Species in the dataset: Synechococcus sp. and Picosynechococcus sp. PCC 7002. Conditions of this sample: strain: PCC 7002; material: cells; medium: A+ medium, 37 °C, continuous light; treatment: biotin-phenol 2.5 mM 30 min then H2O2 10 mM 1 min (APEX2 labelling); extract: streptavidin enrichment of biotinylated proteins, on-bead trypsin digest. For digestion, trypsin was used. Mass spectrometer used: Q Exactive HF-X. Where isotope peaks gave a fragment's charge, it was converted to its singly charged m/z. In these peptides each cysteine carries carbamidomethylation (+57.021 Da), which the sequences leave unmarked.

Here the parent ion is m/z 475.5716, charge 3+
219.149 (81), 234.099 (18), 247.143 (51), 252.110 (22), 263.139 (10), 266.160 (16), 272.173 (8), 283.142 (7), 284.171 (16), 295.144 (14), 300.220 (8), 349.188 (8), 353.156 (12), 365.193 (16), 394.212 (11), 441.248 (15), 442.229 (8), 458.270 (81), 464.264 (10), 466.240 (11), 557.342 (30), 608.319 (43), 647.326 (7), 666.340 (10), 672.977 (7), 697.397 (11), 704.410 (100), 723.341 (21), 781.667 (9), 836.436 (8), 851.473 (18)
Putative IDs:
* TGTSIELDGSVW(+3.99)R [40%]
Observed mass: 1423.693 Da
Fragment assignments: 365.19 y(2); 464.26 y(3); 608.32 y(5); 723.34 y(6); 836.44 y(7); 442.23 b(5)-H2O